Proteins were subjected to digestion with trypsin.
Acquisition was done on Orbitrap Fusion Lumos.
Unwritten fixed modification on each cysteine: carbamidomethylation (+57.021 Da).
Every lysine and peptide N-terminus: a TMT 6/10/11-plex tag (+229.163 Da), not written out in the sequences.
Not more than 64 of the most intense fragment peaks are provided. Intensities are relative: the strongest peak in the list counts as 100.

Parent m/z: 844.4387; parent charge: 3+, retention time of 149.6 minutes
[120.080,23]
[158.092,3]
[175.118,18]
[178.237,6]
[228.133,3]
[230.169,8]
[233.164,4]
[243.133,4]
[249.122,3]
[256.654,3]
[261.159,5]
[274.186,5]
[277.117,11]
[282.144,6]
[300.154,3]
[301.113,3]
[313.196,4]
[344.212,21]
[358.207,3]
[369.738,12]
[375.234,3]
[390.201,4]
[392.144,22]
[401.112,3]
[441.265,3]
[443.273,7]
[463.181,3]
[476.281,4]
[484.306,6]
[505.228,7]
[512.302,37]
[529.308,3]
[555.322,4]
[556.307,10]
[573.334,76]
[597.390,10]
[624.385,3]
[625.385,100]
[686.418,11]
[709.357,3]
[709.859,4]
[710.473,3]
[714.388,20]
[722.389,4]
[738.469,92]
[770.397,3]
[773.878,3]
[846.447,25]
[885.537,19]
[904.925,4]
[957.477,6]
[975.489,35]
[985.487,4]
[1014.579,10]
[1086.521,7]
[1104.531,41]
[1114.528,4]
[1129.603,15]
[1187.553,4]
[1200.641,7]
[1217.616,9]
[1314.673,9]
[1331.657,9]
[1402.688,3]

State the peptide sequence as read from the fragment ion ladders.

The neutral mass of the precursor (m/z 844.4387, 3+) is 2530.294 Da.

y-ion ladder, read starting at the C-terminus, from H2O plus a proton (19.018):
y1 175.118: +156.100 = R
y2 274.186: +99.068 = V
y3 375.234: +101.048 = T
y4 476.281: +101.047 = T
y5 573.334: +97.053 = P
y6 686.418: +113.084 = L/I
y7 846.447: +160.029 = C(+57.02)
y8 975.489: +129.042 = E
y9 1104.531: +129.042 = E
y10 1217.616: +113.085 = L/I
y11 1331.657: +114.041 = N
y12 1402.688: +71.031 = A
Final y -> MH+: 1128.61 = a gap, not read here

b series | from N-terminus | start H+ (1.007):
b1 344.212: +343.205 = N with the terminal +229.16
b2 441.265: +97.053 = P
b3 512.302: +71.037 = A
b4 625.385: +113.083 = L/I
b5 738.469: +113.084 = L/I
b6 885.537: +147.068 = F
b7 1014.579: +129.042 = E
b8 1129.603: +115.024 = D
b9 1200.641: +71.038 = A
b10 1314.673: +114.032 = N

The matched peptide reads NPAIIFEDANLEECIPTTVR and has a calculated mass of 2530.294 Da. The steps do not tell L from I, so the letters chosen there are not shown by the ladders.

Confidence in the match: 99%
Peak annotations: imm F at 120.080, y1-NH3 at 158.092, y1 at 175.118, NL internal at 228.133, cleaved tag at 230.169, IF-CO internal at 233.164, LE internal at 243.133, FE-CO internal at 249.122, IF internal at 261.159, y2 at 274.186, FE internal at 277.117, PTT-H2O internal at 282.144, PTT internal at 300.154, DAN internal at 301.113, b1 at 344.212, y3-NH3 at 358.207, y3 at 375.234, IFE internal at 390.201, FED internal at 392.144, b2 at 441.265, FEDA internal at 463.181, y4 at 476.281, a3 at 484.306, IFED internal at 505.228, b3 at 512.302, y5-H2O at 555.322, y5-NH3 at 556.307, y5 at 573.334, a4 at 597.390, b4 at 625.385, y6 at 686.418, a5 at 710.473, b5 at 738.469, y7 at 846.447, b6 at 885.537, y8-H2O at 957.477, y8 at 975.489, b7 at 1014.579, y9-H2O at 1086.521, y9 at 1104.531, b8 at 1129.603, b9 at 1200.641, y10 at 1217.616, b10 at 1314.673, y11 at 1331.657, y12 at 1402.688